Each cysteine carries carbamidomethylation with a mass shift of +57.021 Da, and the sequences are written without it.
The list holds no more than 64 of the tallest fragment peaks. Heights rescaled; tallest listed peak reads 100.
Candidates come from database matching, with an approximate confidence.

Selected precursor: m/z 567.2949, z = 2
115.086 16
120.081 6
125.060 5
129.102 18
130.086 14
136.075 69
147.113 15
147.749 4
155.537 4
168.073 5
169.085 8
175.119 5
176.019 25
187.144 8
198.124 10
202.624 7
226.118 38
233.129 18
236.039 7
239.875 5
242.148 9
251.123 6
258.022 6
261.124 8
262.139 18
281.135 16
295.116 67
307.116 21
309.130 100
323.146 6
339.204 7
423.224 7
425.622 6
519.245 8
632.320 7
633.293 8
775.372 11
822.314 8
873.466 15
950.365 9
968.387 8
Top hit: YPQLLQEDK
Confidence in the match: almost certain
Chemical formula: C51H80N12O17
Share of listed intensity explained: 32%
Bonds covered: 5 of 8
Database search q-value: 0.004
What each peak is: 129.102 (y1-H2O+) | 130.086 (y1-NH3+) | 136.075 (Y immonium) | 147.113 (y1+) | 233.129 (a2+) | 251.123 (y4-H2O++) | 261.124 (b2+) | 262.139 (y2+) | 339.204 (int PQL) | 519.245 (y4+) | 632.320 (y5+) | 873.466 (y7+)

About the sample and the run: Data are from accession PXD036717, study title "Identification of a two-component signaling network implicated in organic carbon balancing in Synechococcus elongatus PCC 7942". Sample: Synechococcus elongatus PCC 7942 = FACHB-805. Conditions of this sample: strain: PCC 7942; material: cells; genotype: sucrose export strain (CscB-SPS); extract: streptavidin-enriched biotinylated proteins; comparison: ManS-APEX2 bait versus parent strain without fusion. Proteins were digested with trypsin. Analysis was carried out on Q Exactive. The software merged each recognised isotope cluster into one peak at charge 1.